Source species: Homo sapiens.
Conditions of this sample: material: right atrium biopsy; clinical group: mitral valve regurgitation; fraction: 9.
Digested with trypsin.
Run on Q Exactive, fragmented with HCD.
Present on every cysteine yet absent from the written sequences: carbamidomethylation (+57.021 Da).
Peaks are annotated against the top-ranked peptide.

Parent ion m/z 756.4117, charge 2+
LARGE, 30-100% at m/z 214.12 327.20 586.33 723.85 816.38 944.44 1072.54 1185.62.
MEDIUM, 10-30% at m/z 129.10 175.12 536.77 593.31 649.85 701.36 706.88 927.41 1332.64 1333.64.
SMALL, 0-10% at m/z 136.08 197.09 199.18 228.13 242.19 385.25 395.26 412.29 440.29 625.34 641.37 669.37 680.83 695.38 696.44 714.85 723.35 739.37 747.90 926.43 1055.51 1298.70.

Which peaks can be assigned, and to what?
  175.12 y1
  197.09 b2-NH3
  214.12 b2
  228.13 int NL
  242.19 int IK
  327.20 b3
  385.25 y3
  412.29 a4
  440.29 b4
  536.77 y10^2
  586.33 y6
  593.31 y11^2
  649.85 y12^2
  696.44 b6
  701.36 y7
  706.88 y13^2
  747.90 prec-NH3^2
  816.38 y8
  926.43 y9-H2O
  927.41 y9-NH3
  944.44 y9
  1055.51 y10-NH3
  1072.54 y10
  1185.62 y11
  1298.70 y12

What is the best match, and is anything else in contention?
VNLIKQDDGGSPIR
ID confidence: very high, 99%
Also possible: none found

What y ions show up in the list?
y1, y3, y6, y7, y8, y9, y10, y11, y12 and y13.

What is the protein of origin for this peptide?
Neural cell adhesion molecule 1 (NCAM1, P13591), residues 630 to 643.